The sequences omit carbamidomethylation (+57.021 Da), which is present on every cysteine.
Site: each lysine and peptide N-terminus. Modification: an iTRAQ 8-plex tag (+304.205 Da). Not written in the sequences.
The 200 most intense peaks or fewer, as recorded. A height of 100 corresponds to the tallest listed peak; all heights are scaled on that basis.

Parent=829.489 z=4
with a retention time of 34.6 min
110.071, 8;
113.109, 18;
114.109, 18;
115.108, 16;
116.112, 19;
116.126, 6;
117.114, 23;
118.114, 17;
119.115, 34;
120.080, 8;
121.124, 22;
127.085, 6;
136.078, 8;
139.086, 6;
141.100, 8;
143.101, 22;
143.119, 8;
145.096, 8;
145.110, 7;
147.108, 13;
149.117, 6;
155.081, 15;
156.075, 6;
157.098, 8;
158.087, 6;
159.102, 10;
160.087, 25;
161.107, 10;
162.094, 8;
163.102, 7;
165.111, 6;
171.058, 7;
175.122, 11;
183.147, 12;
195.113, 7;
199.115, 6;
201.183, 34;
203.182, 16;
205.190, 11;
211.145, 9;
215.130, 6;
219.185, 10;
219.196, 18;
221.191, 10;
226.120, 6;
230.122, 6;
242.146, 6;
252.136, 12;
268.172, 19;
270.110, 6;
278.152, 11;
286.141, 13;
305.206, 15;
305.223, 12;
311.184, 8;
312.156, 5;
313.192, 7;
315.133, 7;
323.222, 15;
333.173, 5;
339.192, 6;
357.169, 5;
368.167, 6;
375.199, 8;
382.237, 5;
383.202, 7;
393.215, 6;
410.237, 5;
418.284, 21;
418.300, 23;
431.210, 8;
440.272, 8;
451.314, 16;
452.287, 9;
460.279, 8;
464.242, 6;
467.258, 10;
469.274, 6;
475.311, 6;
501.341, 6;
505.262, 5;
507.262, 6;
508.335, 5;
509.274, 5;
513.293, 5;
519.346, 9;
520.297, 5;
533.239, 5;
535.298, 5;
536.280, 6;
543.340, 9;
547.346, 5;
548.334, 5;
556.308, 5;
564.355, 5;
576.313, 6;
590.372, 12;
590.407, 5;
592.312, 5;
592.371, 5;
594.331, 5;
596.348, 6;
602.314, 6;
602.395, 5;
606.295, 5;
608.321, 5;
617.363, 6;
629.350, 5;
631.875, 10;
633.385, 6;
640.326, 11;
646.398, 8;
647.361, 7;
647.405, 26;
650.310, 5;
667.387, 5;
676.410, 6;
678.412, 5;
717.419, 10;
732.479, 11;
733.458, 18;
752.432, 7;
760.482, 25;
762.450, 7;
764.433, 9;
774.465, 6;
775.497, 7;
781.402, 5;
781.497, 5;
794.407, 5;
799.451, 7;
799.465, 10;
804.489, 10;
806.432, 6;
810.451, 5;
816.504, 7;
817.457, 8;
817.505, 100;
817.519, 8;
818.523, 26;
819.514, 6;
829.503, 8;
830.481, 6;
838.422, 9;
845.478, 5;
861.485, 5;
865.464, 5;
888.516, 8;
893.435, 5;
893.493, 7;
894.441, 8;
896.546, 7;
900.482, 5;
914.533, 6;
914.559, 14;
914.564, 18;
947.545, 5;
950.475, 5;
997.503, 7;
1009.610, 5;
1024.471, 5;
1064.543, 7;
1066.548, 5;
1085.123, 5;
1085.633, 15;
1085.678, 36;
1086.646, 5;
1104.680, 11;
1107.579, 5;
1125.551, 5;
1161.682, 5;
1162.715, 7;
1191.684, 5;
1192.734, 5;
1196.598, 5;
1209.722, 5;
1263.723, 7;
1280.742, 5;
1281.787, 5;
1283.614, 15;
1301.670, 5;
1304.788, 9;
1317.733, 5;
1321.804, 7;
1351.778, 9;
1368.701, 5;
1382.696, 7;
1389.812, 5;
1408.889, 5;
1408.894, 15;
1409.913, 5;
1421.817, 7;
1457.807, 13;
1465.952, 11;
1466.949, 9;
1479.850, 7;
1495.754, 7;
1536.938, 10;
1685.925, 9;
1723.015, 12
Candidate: LTAGLGPPPTAAAGLDAAGPLLPGRPQVK, 99%
PTMs: only the fixed ones | Molecular formula: C136[13C]14H252N40[15N]2O41 | Calculated mass: 3313.9336 Da | Matched intensity: 32% | Bonds covered: 19 of 28 | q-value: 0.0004 | Source protein: Carboxypeptidase D (Cpd, O89001) | Position in protein: 104-132 | Observed mass: 3313.927 Da
Labelled peaks: 113.109 (reporter ion) | 114.109 (reporter ion) | 115.108 (reporter ion) | 116.112 (reporter ion) | 117.114 (reporter ion) | 118.114 (reporter ion) | 119.115 (reporter ion) | 226.120 (internal AGP) | 252.136 (internal GPP) | 286.141 (internal GLD) | 311.184 (internal PGR) | 393.215 (internal PPPT) | 418.300 (b1) | 451.314 (y1) | 501.341 (b2-H2O) | 509.274 (internal PPTAAA) | 519.346 (b2) | 543.340 (y7++) | 590.372 (b3) | 647.405 (b4) | 733.458 (y11++) | 760.482 (b5) | 775.497 (y4) | 804.489 (y13++) | 817.505 (b6) | 896.546 (b7-H2O) | 914.559 (b7) | 914.564 (y5-NH3) | 1085.678 (y7) | 1191.684 (b10-H2O) | 1209.722 (b10) | 1280.742 (b11) | 1351.778 (b12) | 1389.812 (y27-H2O++) | 1408.894 (y10) | 1479.850 (b14) | 1536.938 (y12) | 1723.015 (y14)

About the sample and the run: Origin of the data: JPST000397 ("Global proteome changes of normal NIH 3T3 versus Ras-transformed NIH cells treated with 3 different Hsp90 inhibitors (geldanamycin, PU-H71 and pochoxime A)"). Biological source: Mus musculus. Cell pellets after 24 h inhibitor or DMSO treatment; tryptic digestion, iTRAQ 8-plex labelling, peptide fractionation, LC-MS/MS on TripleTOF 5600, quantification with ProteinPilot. Conditions of this sample: material: cultured fibroblast cells; time: 24 h treatment; medium: DMEM with 10% fetal bovine serum; mixed in run: normal NIH-3T3 and Ras-transformed NIH-3T3 cells treated with vehicle (DMSO), geldanamycin, PU-H71 or pochoxime A. Enzyme: trypsin. The experiment used TripleTOF 5600 as its mass spectrometer.